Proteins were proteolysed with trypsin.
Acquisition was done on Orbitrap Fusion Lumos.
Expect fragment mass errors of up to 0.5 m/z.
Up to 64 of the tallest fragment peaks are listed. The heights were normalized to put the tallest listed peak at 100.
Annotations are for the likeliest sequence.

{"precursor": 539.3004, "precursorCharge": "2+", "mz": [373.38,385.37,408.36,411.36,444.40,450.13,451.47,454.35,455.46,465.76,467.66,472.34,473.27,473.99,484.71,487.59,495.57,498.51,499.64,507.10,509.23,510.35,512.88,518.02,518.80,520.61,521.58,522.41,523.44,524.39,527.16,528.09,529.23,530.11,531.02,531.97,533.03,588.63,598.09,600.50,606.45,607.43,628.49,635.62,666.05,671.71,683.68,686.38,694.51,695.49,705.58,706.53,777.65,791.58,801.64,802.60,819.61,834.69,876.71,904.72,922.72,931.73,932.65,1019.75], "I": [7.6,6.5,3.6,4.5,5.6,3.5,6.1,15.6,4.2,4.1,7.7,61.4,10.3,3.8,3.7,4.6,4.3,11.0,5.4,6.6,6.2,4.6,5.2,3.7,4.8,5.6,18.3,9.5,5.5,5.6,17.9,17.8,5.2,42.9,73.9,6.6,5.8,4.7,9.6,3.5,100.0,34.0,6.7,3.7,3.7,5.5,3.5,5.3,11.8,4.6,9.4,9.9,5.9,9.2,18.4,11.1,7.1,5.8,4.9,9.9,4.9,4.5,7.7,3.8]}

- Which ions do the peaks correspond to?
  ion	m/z
y6	606.45
y7	705.58
y8	834.69
b4	373.38
b5	472.34
b10	931.73
b5-H2O	454.35
parent-H2O++	530.11
b5-H2O isotope	455.46
b5 isotope	473.27
y6 isotope	607.43

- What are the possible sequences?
  * GSVEVPPPPAK: 0.99

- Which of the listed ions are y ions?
  y6, y7 and y8.